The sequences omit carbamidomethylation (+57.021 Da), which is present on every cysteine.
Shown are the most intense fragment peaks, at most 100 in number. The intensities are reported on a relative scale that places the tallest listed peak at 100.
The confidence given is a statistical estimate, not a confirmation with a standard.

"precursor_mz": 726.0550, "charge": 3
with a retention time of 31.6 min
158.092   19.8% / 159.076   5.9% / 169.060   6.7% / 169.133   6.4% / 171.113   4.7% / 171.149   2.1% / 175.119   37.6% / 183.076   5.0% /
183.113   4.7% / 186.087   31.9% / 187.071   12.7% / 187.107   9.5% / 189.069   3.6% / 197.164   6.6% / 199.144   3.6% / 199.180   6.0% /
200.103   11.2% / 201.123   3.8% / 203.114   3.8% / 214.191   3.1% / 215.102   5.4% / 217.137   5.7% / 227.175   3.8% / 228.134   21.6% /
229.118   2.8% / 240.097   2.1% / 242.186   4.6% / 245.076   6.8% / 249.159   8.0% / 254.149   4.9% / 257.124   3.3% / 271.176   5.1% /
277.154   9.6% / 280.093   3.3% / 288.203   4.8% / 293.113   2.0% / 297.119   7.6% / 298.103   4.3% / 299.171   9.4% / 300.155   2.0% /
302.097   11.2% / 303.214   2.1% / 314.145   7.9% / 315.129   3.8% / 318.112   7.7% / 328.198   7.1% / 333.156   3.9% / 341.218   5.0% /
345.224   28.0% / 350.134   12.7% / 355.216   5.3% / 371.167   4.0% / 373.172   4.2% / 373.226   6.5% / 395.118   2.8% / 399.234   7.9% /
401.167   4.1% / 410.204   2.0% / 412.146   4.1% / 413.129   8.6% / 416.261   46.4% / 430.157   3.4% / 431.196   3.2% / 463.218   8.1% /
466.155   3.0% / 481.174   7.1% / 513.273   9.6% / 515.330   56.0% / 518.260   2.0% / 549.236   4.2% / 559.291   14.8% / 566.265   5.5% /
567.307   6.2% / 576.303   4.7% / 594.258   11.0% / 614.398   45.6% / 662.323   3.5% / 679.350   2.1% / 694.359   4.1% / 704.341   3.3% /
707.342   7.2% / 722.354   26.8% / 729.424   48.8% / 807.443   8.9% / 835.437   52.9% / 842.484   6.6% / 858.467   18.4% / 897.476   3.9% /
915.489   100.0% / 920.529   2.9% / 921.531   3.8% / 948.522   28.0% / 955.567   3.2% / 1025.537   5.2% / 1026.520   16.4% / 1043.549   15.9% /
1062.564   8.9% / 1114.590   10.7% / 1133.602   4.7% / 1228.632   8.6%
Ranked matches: no confident match
Neutral mass: 2175.143 Da

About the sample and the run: Digestion enzyme: trypsin. Spectra were acquired by HCD fragmentation; the instrument was Q Exactive.